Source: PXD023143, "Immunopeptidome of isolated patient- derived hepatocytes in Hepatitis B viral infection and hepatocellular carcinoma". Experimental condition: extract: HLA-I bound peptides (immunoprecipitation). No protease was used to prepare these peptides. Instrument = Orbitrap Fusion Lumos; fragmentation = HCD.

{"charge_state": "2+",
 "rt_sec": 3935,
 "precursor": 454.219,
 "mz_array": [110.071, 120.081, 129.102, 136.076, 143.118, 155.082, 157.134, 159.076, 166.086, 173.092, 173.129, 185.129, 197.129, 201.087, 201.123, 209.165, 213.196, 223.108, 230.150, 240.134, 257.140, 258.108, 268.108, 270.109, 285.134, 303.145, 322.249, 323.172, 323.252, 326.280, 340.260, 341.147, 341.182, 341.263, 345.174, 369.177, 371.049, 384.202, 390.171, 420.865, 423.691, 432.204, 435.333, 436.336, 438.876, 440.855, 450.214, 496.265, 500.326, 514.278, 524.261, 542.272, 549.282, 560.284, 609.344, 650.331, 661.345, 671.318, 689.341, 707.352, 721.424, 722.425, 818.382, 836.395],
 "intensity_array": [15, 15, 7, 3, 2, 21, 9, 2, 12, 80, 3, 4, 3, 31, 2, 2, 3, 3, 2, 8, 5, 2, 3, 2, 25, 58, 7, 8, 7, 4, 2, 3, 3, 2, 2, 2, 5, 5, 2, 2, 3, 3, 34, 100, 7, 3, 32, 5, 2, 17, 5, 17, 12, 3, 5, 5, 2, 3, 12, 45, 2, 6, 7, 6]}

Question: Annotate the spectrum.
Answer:
- y1, 166.086
- y2, 303.145
- y3, 450.214
- y4, 549.282
- y5, 650.331
- y6, 707.352
- y7, 836.395
- b2, 201.087
- b3, 258.108
- y2-H2O, 285.134
- y3-H2O, 432.204
- y6-H2O, 689.341
- y6-H2O++, 345.174
- y7-H2O, 818.382
- b4-H2O, 341.147
- a2, 173.092
- int. GT, 159.076
- int. TV-CO, 173.129
- int. TV, 201.123
- int. VFH, 384.202
- H immonium, 110.071
- F immonium, 120.081

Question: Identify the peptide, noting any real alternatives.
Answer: AEGTVFHF
Confidence: 0.99

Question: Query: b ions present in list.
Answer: b2 and b3.

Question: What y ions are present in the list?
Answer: y1, y2, y3, y4, y5, y6 and y7.

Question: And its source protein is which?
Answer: U3 small nucleolar RNA-associated protein 4 homolog (UTP4, Q969X6), residues 256 to 263.

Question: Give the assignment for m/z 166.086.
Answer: The signal at m/z 166.086 is annotated y1: the last residue (F), charge 1+.